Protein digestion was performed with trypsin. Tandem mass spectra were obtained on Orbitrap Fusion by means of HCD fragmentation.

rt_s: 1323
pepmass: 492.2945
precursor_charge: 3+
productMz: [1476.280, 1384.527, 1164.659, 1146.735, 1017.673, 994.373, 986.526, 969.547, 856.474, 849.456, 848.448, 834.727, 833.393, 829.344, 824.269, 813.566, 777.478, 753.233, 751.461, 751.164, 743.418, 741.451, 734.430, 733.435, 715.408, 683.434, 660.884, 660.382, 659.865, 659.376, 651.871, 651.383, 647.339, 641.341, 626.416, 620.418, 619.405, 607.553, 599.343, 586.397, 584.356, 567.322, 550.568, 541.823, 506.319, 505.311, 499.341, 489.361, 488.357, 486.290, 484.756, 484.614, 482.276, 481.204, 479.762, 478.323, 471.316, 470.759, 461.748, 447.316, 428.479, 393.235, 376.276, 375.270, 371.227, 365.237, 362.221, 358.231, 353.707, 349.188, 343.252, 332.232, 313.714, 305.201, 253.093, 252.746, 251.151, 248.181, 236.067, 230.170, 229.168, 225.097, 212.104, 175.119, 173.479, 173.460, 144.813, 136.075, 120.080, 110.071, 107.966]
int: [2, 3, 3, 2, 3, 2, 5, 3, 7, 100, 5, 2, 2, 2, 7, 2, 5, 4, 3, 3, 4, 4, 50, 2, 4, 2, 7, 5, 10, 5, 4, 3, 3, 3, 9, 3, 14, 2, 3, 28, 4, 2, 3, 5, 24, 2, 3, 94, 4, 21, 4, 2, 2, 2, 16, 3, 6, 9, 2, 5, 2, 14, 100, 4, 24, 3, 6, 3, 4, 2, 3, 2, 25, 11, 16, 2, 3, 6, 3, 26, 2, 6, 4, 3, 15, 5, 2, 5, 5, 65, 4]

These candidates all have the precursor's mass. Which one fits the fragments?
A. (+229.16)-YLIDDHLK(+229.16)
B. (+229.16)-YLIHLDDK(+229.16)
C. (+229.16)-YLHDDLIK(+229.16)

Answer: A

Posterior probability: 99%
Fragment assignments:
- 376.276: y1
- 489.361: y2
- 626.416: y3
- 313.714: y3 2+
- 741.451: y4
- 371.227: y4 2+
- 856.474: y5
- 541.823: y7 2+
- 393.235: b1
- 506.319: b2
- 619.405: b3
- 734.430: b4
- 849.456: b5
- 305.201: y3-NH3 2+
- 362.221: y4-H2O 2+
- 484.756: b6-H2O 2+
- 365.237: a1
- 478.323: a2
- 486.290: precursor-H2O 3+
- 225.097: internal DH-CO
- 251.151: internal HL
- 253.093: internal DH
- 481.204: internal IDDH
- 110.071: immonium H
- 136.075: immonium Y
- 230.170: whole tag